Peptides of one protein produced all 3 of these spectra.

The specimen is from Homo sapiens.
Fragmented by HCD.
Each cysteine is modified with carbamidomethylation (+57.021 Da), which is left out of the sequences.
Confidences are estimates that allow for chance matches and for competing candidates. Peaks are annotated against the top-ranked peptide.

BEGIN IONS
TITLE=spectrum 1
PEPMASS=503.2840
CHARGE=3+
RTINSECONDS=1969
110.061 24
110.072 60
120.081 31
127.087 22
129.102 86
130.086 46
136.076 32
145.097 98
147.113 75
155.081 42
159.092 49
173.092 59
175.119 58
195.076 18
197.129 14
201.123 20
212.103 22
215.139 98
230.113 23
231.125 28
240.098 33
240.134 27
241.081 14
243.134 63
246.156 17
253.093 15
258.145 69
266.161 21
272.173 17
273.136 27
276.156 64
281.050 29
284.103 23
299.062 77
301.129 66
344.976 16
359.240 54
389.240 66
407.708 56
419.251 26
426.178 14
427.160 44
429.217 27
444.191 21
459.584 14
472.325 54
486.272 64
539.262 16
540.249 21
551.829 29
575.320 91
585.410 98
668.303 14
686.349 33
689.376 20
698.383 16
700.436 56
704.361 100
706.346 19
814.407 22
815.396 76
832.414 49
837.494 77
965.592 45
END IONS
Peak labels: y1 (175.119), y2 (246.156), y3 (359.240), y4 (472.325), y5 (585.410), y6 (700.436), y7 (837.494), y7++ (419.251), y8 (965.592), y9++ (551.829), b2 (243.134), a2 (215.139), H immonium (110.072), Y immonium (136.076)
Suggested sequence: LEYHKHDLLLAR
Estimated confidence: 99%
Other candidates: n/a

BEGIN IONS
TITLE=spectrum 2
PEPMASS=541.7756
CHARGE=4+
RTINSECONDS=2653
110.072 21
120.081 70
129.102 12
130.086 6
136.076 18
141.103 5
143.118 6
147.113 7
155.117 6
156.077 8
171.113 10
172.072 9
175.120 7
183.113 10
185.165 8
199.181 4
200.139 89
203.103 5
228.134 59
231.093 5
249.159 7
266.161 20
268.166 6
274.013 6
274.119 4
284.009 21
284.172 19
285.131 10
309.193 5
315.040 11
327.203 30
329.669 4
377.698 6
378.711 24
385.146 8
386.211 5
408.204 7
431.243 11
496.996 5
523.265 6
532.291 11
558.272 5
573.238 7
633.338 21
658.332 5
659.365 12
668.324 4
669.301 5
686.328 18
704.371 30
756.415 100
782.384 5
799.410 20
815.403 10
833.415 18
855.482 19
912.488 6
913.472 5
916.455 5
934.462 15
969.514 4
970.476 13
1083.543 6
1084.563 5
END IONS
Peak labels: y1 (147.113), y2 (284.172), y3 (431.243), y4 (532.291), y5 (633.338), y6 (704.371), y7 (833.415), y8 (934.462), b2 (171.113), b5 (523.265), b6 (686.328), b7 (799.410), b8 (912.488), b9 (969.514), b10 (1083.543), y1-H2O (129.102), y1-NH3 (130.086), y2-H2O (266.161), y7-H2O (815.403), y7-H2O++ (408.204), y8-H2O (916.455), b6-H2O (668.324), b6-NH3 (669.301), b7-NH3 (782.384), a2 (143.118), a6 (658.332), H immonium (110.072), F immonium (120.081), Y immonium (136.076)
Suggested sequence: LGNTHYLLGNFTEATTFHK
Estimated confidence: 99%
Other candidates: n/a

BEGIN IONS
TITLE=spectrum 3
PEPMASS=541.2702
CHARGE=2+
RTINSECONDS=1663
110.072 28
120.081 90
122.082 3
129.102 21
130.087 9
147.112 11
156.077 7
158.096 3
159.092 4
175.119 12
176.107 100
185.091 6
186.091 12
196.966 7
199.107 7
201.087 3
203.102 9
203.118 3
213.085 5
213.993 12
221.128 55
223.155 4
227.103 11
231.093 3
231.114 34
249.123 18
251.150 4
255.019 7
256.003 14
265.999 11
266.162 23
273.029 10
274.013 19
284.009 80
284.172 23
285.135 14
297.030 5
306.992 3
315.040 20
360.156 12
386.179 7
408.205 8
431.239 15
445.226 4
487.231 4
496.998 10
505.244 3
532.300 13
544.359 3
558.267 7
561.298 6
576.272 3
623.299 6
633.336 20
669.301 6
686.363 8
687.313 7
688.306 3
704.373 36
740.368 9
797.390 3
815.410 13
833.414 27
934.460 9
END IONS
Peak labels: y1 (147.112), y2 (284.172), y3 (431.239), y5 (633.336), y6 (704.373), y7 (833.414), y8 (934.460), b2 (249.123), y1-H2O (129.102), y1-NH3 (130.087), y2-H2O (266.162), y6-H2O (686.363), y7-H2O (815.410), y7-H2O++ (408.205), b2-H2O (231.114), b3-H2O (360.156), a2 (221.128), internal TT-H2O (185.091), internal EA (201.087), internal TT (203.102), internal FH (285.135), internal TFH (386.179), internal TTFH (487.231), H immonium (110.072), F immonium (120.081)
Suggested sequence: FTEATTFHK
Estimated confidence: 99%
Other candidates: n/a

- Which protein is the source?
  G-protein-signaling modulator 1 (GPSM1, Q86YR5).

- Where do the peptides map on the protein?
  LEYHKHDLLLAR (86-97), LGNTHYLLGNFTEATTFHK (215-233), FTEATTFHK (225-233).

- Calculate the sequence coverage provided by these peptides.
  5% (31 of 675 residues).